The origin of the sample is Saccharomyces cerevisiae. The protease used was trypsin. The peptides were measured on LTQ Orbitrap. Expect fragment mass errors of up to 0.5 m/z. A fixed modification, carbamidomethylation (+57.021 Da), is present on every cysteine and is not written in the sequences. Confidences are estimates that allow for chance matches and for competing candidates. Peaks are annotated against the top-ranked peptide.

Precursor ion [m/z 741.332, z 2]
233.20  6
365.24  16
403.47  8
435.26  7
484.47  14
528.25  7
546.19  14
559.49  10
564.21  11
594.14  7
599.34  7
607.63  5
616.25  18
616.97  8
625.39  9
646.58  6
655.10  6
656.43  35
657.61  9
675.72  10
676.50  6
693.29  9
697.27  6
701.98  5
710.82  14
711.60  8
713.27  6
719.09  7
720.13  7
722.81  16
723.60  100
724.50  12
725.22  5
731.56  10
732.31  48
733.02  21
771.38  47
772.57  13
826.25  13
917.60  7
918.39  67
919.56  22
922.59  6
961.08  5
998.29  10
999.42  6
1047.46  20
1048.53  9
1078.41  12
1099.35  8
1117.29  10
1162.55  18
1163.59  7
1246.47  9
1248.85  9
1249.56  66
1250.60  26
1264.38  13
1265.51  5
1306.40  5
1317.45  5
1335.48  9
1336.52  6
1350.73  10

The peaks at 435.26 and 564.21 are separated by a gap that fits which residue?
It works out to 128.95, which fits glutamate (E) (residue mass 129.04).

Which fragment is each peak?
y4 (484.47); y5 +D (599.34); y6 +G (656.43); y7 +D (771.38); y8 +F (918.39); y9 +E (1047.46); y10 +D (1162.55); y11 +S (1249.56); y11++ (625.39); y12 +T (1350.73); y12++ (675.72); b2 +MT (233.20); b4 +SD (435.26); b5 +E (564.21); b7 +FD (826.25); b9 +GD (998.29); y11-H2O++ (616.25); b5-H2O (546.19); b6-H2O (693.29); prec-H2O++ (732.31); y6 13C (657.61); y7 13C (772.57); y8 13C (919.56); b9 13C (999.42); y9 13C (1048.53); y10 13C (1163.59); y11 13C (1250.60)

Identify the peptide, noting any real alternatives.
MTSDEFDGDLFAK[Label:13C(6)] (99%)

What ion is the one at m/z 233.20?
Ion b2 is the peak at m/z 233.20: the first 2 residues (MT), charge 1+.

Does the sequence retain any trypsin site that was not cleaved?
Count: 0.

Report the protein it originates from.
Bud site selection protein 27 (BUD27, P43573), residues 384 to 396.

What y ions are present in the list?
y4, y5, y6, y7, y8, y9, y10, y11 and y12.